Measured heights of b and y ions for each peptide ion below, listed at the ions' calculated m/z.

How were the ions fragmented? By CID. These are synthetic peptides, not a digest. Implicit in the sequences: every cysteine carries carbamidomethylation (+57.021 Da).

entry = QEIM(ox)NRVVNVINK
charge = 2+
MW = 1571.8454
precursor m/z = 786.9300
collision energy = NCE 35
#ProductMz|Rel. Int.|Annotation
261.1557|0.539|y2
374.2398|0.461|y3
394.6896|0.231|b6++
473.3082|0.154|y4
528.3196|0.154|y9++
550.7795|0.461|b9++
587.3511|0.385|y5
600.3137|0.539|b10++
601.8373|0.154|y10++
656.8557|0.231|b11++
658.3794|1.000|y11++
686.4196|0.308|y6
713.8772|0.385|b12++
722.9007|0.461|y12++
887.4404|0.231|b7
986.5088|0.539|b8
1055.6320|0.154|y9
1100.5518|0.231|b9
1199.6201|0.692|b10
1312.7042|0.923|b11
1426.7471|0.154|b12
1444.7941|0.077|y12
//

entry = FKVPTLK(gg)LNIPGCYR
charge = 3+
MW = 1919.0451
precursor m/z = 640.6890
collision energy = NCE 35
#ProductMz|Rel. Int.|Annotation
276.1707|0.150|b2
326.6472|0.140|y5++
375.2391|0.200|b3
383.1892|0.020|y6++
464.7844|0.020|b7++
472.2918|0.010|b4
496.7527|0.010|y8++
498.2129|0.020|y3
521.3264|0.070|b8++
555.2344|0.100|y4
573.3395|0.030|b5
578.3478|0.120|b9++
617.8217|0.060|y9++
634.8899|0.020|b10++
652.2872|1.000|y5
674.3637|0.020|y10++
683.4163|0.020|b11++
686.4236|0.160|b6
724.8876|0.010|y11++
765.3712|0.130|y6
773.4139|0.440|y12++
791.9423|0.020|b13++
822.9481|0.300|y13++
873.4740|0.010|b14++
879.4141|0.070|y7
928.5615|0.030|b7
992.4982|0.020|y8
1041.6455|0.040|b8
1268.7725|0.050|b10
//

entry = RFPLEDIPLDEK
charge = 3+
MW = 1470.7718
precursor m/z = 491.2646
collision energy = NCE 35
#ProductMz|Rel. Int.|Annotation
201.1184|0.040|b3++
257.6605|0.030|b4++
276.1554|0.040|y2
301.1632|0.430|y5++
304.1768|0.020|b2
322.1818|0.070|b5++
357.7053|0.040|y6++
379.6952|0.100|b6++
391.1823|0.020|y3
415.2187|0.050|y7++
436.2372|0.550|b7++
479.7400|0.040|y8++
484.7636|0.020|b8++
504.2664|0.030|y4
514.3137|0.070|b4
541.3057|0.010|b9++
598.8192|0.010|b10++
601.3192|1.000|y5
643.3562|0.060|b5
714.4033|0.020|y6
758.3832|0.360|b6
829.4302|0.080|y7
871.4672|0.170|b7
//

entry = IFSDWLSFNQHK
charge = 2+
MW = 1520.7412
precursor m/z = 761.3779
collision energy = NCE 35
#ProductMz|Rel. Int.|Annotation
261.1598|0.120|b2
284.1717|0.070|y2
348.1918|0.060|b3
380.6905|0.020|y6++
412.2303|0.050|y3
437.2325|0.020|y7++
463.2187|0.130|b4
526.2732|0.240|y4
530.2722|0.150|y8++
587.7856|0.070|y9++
631.3016|1.000|y10++
649.2980|0.270|b5
673.3416|0.290|y5
688.3251|0.040|b11++
704.8359|0.170|y11++
849.4141|0.050|b7
873.4577|0.610|y7
996.4825|0.050|b8
1059.5370|0.350|y8
1110.5255|0.030|b9
1174.5640|0.130|y9
1238.5841|0.050|b10
1261.5961|0.310|y10
1375.6429|0.100|b11
//